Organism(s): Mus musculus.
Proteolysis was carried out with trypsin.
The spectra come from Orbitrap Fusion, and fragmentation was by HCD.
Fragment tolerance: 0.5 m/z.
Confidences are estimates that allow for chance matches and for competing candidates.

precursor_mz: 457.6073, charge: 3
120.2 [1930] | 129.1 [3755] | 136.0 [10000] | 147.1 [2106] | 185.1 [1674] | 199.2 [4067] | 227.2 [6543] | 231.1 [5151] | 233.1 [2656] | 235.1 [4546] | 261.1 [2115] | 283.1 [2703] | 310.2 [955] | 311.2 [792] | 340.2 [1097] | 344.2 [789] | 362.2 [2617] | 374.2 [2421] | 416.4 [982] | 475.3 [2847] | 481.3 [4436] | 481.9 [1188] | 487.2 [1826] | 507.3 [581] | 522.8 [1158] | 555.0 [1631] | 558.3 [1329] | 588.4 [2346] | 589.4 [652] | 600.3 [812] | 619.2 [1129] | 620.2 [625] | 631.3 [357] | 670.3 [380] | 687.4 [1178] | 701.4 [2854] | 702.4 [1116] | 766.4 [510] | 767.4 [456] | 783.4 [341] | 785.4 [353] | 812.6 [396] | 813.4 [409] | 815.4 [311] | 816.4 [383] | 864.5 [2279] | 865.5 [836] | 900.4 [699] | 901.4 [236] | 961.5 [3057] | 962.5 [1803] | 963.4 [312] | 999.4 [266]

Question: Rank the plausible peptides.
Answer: VYFPYLLISKK
How sure: firm, 99%

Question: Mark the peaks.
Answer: 120.2 (imm(F)) | 129.1 (y1-18) | 136.0 (imm(Y)) | 147.1 (y1) | 235.1 (a2) | 344.2 (y3-18) | 362.2 (y3) | 475.3 (y4) | 481.3 (y8^2+) | 507.3 (b4) | 555.0 (y9^2+) | 588.4 (y5) | 589.4 (y5 iso1) | 670.3 (b5) | 701.4 (y6) | 702.4 (y6 iso1) | 783.4 (b6) | 864.5 (y7) | 865.5 (y7 iso1) | 961.5 (y8) | 962.5 (y8 iso1)

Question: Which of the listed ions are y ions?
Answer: y1, y3, y4, y5, y6, y7, y8 and y9.